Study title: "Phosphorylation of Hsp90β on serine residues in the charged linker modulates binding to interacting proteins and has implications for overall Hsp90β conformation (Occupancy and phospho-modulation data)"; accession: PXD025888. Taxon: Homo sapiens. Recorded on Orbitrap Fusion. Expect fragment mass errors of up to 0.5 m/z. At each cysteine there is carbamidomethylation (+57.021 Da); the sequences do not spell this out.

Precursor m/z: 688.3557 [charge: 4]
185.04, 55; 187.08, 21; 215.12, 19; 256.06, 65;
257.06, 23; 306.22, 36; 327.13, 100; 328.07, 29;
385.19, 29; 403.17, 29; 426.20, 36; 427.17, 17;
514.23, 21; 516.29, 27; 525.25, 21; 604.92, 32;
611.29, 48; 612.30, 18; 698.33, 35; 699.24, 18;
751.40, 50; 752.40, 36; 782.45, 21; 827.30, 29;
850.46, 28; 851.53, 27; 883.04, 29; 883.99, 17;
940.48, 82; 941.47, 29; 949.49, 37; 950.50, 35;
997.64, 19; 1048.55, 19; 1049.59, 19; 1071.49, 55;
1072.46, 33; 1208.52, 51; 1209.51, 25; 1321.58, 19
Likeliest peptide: ITGMLLEIDNSELLHMLESPESLR(+10) [firm, 99%]
PTMs: a heavy SILAC label on R24
Mass error: +1.1 ppm
Matched intensity: 57%
Neutral mass: 2749.394 Da
Stretches of unproven order: I1-T2, G3-M4, L6-D9, N10-S11, E12-L13, S22-L23
Fragment assignments: y8 at 940.48 | y1 at 185.04 | y9 at 1071.49 | y10 at 1208.52 | y5 at 611.29 | y5++ at 306.22 | y6 at 698.33 | y9 iso1 at 1072.46 | y10++ at 604.92 | y8 iso1 at 941.47 | y3 at 385.19 | b4 at 403.17 | y7 at 827.30 | y15++ at 883.04 | b5 at 516.29 | y10 iso1 at 1209.51 | y13++ at 782.45 | a2 at 187.08 | y4 at 514.23 | b2 at 215.12 | y11 at 1321.58 | y6 iso1 at 699.24 | y5 iso1 at 612.30